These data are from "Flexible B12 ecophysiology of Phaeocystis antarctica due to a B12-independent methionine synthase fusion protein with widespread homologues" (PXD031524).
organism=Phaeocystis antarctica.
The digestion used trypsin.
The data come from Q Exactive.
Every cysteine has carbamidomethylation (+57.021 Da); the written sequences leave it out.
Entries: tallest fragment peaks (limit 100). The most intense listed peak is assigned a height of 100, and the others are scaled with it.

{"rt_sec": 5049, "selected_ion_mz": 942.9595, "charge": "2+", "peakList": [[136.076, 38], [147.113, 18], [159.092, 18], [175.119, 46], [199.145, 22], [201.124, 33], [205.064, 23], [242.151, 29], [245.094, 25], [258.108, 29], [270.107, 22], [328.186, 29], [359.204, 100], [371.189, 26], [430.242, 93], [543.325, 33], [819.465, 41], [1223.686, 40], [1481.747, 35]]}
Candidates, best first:
- M[Oxidation]GAEQEQLYYLLAPSR: 90%
Modified residues: oxidation on M1; Monoisotopic mass: 1883.9087 Da; Precursor error: -2.3 ppm; Protein: Histidine kinase/HSP90-like ATPase domain-containing protein (PANT1444_LOCUS3970, A0A7S0E610); Location: 480-495; Taxon: Phaeocystis antarctica; Precursor neutral mass: 1883.904 Da; Order not fixed by the main ion series: M1-G2, A3-E6, Q7-Y9, Y10-L11, P14-S15
Ion assignments: immonium Y 136.08 | y1 175.12 | b2 205.06 | internal QL 242.15 | internal EQ 258.11 | y3 359.20 | y4 430.24 | y5 543.33 | y7 819.47 | y10 1223.69